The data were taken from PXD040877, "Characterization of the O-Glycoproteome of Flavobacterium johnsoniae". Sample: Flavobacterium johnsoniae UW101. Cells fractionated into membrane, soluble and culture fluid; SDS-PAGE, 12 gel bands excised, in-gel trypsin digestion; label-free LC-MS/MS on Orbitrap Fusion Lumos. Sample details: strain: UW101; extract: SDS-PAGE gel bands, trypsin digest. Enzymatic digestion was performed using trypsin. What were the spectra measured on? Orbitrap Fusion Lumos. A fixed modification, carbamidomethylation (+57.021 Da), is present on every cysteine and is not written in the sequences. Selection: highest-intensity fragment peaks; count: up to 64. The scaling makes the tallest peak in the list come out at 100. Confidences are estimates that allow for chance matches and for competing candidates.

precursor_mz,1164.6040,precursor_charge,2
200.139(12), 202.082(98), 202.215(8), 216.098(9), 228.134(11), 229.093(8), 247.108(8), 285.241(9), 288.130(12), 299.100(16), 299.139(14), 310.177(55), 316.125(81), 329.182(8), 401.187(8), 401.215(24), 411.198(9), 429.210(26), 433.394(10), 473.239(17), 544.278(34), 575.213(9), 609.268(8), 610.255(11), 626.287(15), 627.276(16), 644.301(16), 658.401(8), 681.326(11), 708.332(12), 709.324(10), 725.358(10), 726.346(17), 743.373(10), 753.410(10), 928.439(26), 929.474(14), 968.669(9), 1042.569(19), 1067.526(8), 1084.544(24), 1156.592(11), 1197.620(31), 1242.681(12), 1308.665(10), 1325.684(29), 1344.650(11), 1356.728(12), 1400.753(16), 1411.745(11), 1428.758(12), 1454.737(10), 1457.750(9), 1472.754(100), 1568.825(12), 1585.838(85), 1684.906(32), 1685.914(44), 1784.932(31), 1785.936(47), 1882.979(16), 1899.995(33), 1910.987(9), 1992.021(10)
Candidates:
- SNNLNTVIFQIRPTADAYYK [99%]
Molecular formula: C105H162N28O32
Theoretical neutral mass: 2327.1910 Da
Intensity explained: 79%
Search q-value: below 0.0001
Protein: Glycosyl hydrolase-like 10 domain-containing protein (Fjoh_4809, A5FAG6)
Stretches of unproven order: S1-N2, N5-T6, P13-D16, Y19-K20
Marked peaks:
* 1472.754 = y(12)
* 202.082 = b(2)
* 1585.838 = y(13)
* 316.125 = b(3)
* 310.177 = y(2)
* 1785.936 = b(16) isotope
* 1685.914 = y(14) isotope
* 544.278 = y(4)
* 1899.995 = y(16)
* 1684.906 = y(14)
* 1197.620 = y(10)
* 1784.932 = b(16)
* 1325.684 = y(11)
* 928.439 = y(8)
* 429.210 = b(4)
* 1084.544 = y(9)
* 401.215 = a(4)
* 473.239 = y(3)
* 726.346 = b(7)-17
* 627.276 = b(6)-17
* 299.100 = b(3)-17
* 1400.753 = b(12)
* 1882.979 = y(16)-17
* 644.301 = b(6)
* 626.287 = b(6)-18
* 200.139 = int NL-28
* 1568.825 = y(13)-17
* 288.130 = a(3)
* 228.134 = int NL
* 725.358 = b(7)-18
* 743.373 = b(7)
* 1454.737 = y(12)-18
* 1308.665 = y(11)-17
* 216.098 = int NT
* 411.198 = b(4)-18
* 329.182 = int LNT
* 229.093 = int NN